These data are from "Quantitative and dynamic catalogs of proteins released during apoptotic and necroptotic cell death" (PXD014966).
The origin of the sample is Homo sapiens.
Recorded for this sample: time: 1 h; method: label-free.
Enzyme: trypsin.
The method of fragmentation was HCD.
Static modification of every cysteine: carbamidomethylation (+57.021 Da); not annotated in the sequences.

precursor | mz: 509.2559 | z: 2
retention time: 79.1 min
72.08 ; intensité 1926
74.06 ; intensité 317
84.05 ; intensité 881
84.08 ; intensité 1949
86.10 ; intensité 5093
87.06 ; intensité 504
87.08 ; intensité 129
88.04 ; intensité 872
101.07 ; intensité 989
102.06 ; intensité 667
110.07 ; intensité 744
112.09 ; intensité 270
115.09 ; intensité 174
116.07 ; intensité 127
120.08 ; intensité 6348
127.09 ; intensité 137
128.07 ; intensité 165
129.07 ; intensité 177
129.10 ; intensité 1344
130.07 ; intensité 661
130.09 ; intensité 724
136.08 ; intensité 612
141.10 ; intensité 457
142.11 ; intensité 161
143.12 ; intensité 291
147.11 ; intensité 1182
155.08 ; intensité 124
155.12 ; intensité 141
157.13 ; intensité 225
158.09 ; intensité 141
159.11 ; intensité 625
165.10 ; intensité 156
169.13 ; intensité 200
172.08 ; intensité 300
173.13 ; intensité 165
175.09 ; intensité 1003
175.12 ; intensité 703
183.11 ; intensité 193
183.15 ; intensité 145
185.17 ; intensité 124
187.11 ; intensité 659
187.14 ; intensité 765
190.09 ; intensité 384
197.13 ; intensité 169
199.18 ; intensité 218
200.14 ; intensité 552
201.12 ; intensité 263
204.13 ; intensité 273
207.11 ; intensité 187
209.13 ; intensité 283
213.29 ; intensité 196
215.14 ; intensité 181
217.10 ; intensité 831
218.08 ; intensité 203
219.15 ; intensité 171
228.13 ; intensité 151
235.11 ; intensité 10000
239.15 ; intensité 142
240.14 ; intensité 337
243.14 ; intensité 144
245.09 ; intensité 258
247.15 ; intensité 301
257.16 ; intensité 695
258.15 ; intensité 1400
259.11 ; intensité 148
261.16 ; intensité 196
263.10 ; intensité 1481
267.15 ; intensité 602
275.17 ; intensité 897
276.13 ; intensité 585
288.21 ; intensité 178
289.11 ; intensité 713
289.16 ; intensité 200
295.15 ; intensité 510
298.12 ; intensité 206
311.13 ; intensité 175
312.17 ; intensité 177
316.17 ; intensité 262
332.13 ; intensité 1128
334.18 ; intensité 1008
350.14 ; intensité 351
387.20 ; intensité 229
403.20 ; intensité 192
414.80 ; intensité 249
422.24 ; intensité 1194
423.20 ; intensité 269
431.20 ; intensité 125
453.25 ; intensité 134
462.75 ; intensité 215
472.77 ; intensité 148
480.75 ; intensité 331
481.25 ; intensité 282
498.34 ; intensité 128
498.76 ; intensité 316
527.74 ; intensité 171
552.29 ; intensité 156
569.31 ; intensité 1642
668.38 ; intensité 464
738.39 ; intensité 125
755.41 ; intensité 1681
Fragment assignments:
- y1, 147.11
- y2, 275.17
- y3, 422.24
- y4, 569.31
- y5, 668.38
- y6, 755.41
- b2, 263.10
- b3, 350.14
- y1-H2O, 129.10
- y1-NH3, 130.09
- y2-H2O, 257.16
- y2-NH3, 258.15
- y4-NH3, 552.29
- y6-NH3, 738.39
- b2-H2O, 245.09
- b3-H2O, 332.13
- b4-H2O, 431.20
- a1, 88.04
- a2, 235.11
- internal SV-CO, 159.11
- internal SV, 187.11
- internal VF-CO, 219.15
- internal VF, 247.15
- internal FF-CO, 267.15
- internal FQ, 276.13
- internal FF, 295.15
- internal FSV-H2O, 316.17
- internal FSV, 334.18
- internal FSVF, 481.25
- V immonium, 72.08
- Q-NH3 immonium, 84.05
- K-NH3 immonium, 84.08
- Q immonium, 101.07
- F immonium, 120.08
Shortlist:
1) DFSVFFQK (prob. 99%)
Mods: none; Formula: C50H68N10O13; Mass error: +0.5 ppm; Explained intensity: 64%; Bonds covered: 6 of 7; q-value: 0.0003; Observed mass: 1016.497 Da